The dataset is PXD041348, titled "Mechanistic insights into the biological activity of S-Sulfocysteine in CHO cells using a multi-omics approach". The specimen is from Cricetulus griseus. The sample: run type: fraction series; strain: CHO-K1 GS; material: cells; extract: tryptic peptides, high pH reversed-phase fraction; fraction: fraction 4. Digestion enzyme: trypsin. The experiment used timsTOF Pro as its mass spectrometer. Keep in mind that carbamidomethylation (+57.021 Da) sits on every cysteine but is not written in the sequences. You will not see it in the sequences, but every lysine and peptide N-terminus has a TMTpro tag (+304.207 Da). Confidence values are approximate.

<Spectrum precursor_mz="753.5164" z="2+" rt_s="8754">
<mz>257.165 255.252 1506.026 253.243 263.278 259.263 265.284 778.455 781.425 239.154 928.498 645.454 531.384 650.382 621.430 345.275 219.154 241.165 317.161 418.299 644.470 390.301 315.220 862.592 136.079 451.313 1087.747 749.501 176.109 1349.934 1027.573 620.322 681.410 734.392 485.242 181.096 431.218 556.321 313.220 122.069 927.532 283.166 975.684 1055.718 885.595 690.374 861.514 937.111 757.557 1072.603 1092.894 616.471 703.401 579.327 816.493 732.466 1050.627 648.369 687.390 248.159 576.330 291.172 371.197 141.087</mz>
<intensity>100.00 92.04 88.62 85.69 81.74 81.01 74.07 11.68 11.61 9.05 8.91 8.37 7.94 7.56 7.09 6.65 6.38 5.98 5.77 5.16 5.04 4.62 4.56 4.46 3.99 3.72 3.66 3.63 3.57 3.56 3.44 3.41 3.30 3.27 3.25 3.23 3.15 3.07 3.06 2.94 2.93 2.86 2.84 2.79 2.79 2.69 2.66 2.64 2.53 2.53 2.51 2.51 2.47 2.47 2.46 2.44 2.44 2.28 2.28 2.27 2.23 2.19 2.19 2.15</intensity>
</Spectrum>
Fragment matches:
  451.313 y1
  621.430 y3
  418.299 b1
  531.384 b2
  644.470 b3
  757.557 b4
  885.595 b5
  1055.718 b7
  732.466 y4-NH3
  390.301 a1
  616.471 a3
  1506.026 prec
Interpretation: ILILQGLK
P(correct): 90%
Modifications: only the fixed ones
Calculated mass: 1505.0202 Da
Explained intensity: 16%
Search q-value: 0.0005
Measured neutral mass: 1505.018 Da
Residues whose order the peaks leave open: G6-L7